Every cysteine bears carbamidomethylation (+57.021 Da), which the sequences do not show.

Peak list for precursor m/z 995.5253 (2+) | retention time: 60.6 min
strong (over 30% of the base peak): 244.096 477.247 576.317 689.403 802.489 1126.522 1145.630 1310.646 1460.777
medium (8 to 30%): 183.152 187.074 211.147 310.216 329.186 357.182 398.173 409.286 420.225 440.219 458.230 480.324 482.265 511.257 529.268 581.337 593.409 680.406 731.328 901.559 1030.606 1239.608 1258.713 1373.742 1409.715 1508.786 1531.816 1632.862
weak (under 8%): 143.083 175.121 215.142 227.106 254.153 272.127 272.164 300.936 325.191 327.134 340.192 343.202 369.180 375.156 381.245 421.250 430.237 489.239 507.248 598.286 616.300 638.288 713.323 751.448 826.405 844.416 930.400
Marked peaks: 507.25 is y5 | 638.29 is y6 | 930.40 is y8 | 1126.52 is y10 | 1239.61 is y11 | 1310.65 is y12 | 1409.72 is y13 | 1508.79 is y14 | 143.08 is b2 | 272.13 is b3 | 369.18 is b4 | 482.27 is b5 | 581.34 is b6 | 680.41 is b7 | 751.45 is b8 | 489.24 is y5-H2O | 310.22 is internal PLV | 340.19 is internal EPL | 409.29 is internal PLVV | 480.32 is internal PLVVA | 593.41 is internal PLVVAL
Proposed sequence: AAEPLVVALPVYEMSTDGK
Confidence: 99%
Modifications: none; Matched intensity: 31%; Measured neutral mass: 1989.036 Da
Probable co-eluting peptide: DAGLTASDIDEVILVGGSTR (2+), giving 175.12 is y1 | 187.07 is b2 | 244.10 is b3 | 357.18 is b4 | 420.23 is y4 | 458.23 is b5 | 477.25 is y5 | 529.27 is b6 | 576.32 is y6 | 616.30 is b7 | 689.40 is y7 | 731.33 is b8 | 802.49 is y8 | 844.42 is b9 | 901.56 is y9 | 1030.61 is y10 | 1145.63 is y11 | 1258.71 is y12 | 1373.74 is y13 | 1460.78 is y14 | 1531.82 is y15 | 1632.86 is y16

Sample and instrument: Experimental condition: material: bacterial cells; medium: meat simulation medium; time: exponential growth phase. Protein cleavage by trypsin. Recorded with HCD fragmentation (instrument: Q Exactive HF-X).